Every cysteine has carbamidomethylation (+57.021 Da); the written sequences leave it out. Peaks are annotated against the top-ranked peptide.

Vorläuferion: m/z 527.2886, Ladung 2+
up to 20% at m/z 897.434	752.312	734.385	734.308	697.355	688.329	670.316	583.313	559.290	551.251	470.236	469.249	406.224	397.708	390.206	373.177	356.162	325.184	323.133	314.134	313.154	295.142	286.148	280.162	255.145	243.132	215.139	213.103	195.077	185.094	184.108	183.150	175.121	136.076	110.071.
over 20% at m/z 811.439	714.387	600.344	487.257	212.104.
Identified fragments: 487.257 (y4+), 811.439 (y7+), 714.387 (y6+), 600.344 (y5+), 470.236 (y4-NH3+), 406.224 (y7++), 215.139 (a2+), 325.184 (PNL internal), 697.355 (y6-NH3+), 390.206 (y3+), 243.132 (b2+), 175.121 (y1+), 397.708 (y7-NH3++), 583.313 (y5-NH3+), 469.249 (y4-H2O+), 286.148 (y2-NH3+), 373.177 (y3-NH3+), 734.385 (b7-NH3+)
Putative peptide: LEPNLPSQR
Assignment confidence: high, 99%
Modifications: none; Precursor mass error: +1.1 ppm; Matched intensity: 73%; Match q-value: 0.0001; Observed mass: 1052.563 Da

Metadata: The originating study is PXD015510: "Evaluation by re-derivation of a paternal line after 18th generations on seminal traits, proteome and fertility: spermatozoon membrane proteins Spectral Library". Species of origin: Oryctolagus cuniculus cuniculus. The sample: strain: paternal line R; material: spermatozoa. Proteins were proteolysed with trypsin. Data were collected on TripleTOF 5600.